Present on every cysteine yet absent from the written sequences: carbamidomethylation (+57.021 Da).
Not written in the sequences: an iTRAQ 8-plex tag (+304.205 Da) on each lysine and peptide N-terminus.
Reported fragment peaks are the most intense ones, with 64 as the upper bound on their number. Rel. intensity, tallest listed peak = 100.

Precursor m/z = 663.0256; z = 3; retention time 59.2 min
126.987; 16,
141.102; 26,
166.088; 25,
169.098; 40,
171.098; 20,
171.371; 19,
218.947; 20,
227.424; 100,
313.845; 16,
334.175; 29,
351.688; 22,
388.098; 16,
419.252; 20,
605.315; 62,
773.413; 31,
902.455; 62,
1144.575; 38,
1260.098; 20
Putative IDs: {"NADPAELELIVPSPAF": 0.90}
Mods: only the fixed ones; Molecular formula: C84[13C]7H143N20[15N]O28; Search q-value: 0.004; Precursor neutral mass: 1986.055 Da; Peptide ends: one end was not made by the enzyme; Order taken from the database: A2-D3, P4-A5, L7-E8, L9-S13, P14-A15
Peak assignments: y_1 +F 166.09, y_3 +PA 334.18, b_1 +N 419.25, b_3 +AD 605.32, b_5 +PA 773.41, b_6 +E 902.46, b_8 +LE 1144.58, PA-CO internal 141.10, PA internal 169.10

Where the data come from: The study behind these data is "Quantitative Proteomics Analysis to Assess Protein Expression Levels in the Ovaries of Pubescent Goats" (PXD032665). In terms of species, the sample is from Capra hircus. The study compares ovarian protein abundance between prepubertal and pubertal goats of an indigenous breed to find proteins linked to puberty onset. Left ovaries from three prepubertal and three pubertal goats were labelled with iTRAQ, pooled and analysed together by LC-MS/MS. Sample conditions: strain: Anhui white goat; material: ovary; itraq mix: prepubertal and pubertal ovaries. Digestion enzyme: trypsin. Data were collected on Q Exactive HF.